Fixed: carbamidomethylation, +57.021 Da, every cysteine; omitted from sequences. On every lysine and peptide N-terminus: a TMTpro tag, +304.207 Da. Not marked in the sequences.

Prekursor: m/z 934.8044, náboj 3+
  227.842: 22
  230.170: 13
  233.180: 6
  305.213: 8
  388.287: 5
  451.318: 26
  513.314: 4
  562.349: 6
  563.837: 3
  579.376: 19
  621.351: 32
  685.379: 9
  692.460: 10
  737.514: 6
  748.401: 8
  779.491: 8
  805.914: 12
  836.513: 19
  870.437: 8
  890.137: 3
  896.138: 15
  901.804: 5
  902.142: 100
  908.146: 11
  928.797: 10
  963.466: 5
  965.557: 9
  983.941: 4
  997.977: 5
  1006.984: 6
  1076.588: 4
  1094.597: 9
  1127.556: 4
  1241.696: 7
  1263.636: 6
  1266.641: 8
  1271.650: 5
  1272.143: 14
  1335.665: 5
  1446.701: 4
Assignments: [(451.318, "y1 +K"), (579.376, "y2 +Q"), (692.460, "y3 +L"), (779.491, "y4 +S"), (836.513, "y5 +G"), (965.557, "y6 +E"), (1094.597, "y7 +E"), (737.514, "b1 +K"), (513.314, "b4^2 +NSS"), (563.837, "b5^2 +T"), (1241.696, "b6 +D"), (621.351, "b6^2"), (685.379, "b7^2 +Q"), (983.941, "b12^2"), (562.349, "y2-NH3"), (1076.588, "y7-H2O"), (1335.665, "y10-H3PO4"), (748.401, "b9-H3PO4^2"), (805.914, "b10-H3PO4^2"), (870.437, "b11-H3PO4^2"), (963.466, "b13-H3PO4^2"), (1006.984, "b14-H3PO4^2"), (1127.556, "b16-H3PO4^2"), (902.142, "p-H3PO4^3"), (928.797, "p-H2O^3"), (305.213, "whole tag")]
Plausible peptides:
1) KNSSTDQGS[Phospho]DEEGSLQK: 99%
Elemental formula: C94[13C]21H192N25[15N]6O46P
Organism: Homo sapiens

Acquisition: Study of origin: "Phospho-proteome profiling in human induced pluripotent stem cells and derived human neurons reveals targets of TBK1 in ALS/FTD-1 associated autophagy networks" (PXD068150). The origin of the sample is Homo sapiens. Sample conditions: method: TMTpro 18-plex, Orbitrap HCD MS2. The protein sample was treated with trypsin for digestion. Fragmented using HCD.